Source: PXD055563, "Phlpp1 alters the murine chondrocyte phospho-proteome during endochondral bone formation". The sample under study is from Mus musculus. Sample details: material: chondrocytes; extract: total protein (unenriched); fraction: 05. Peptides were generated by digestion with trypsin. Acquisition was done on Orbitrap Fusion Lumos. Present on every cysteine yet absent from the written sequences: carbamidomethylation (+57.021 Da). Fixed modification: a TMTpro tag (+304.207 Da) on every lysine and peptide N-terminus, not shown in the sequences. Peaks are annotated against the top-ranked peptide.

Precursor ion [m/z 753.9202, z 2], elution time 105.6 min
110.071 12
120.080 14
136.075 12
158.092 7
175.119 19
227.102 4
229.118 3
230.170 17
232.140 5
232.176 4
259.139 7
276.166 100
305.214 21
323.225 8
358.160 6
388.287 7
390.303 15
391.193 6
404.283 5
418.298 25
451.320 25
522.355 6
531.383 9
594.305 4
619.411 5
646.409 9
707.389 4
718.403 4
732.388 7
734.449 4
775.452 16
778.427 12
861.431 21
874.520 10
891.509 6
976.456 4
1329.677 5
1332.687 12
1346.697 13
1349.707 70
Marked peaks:
- y1-NH3, 158.092
- y1, 175.119
- int(ID), 229.118
- y2-NH3, 259.139
- y2, 276.166
- whole tag, 305.214
- int(IDE), 358.160
- a1, 390.303
- y3, 391.193
- b1, 418.298
- b2, 531.383
- b3, 646.409
- y6, 732.388
- b4, 775.452
- y7, 861.431
- b5, 874.520
- y8, 976.456
Best match: LIDEVIEDTR
How sure: 0.99
Formula: C59[13C]7H112N14[15N]2O23
Monoisotopic mass: 1505.8262 Da
Precursor mass error: -0.2 ppm
Matched intensity: 52%
Bonds covered: 8 of 9
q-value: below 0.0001
Measured neutral mass: 1505.826 Da
Stretches of unproven order: I6-E7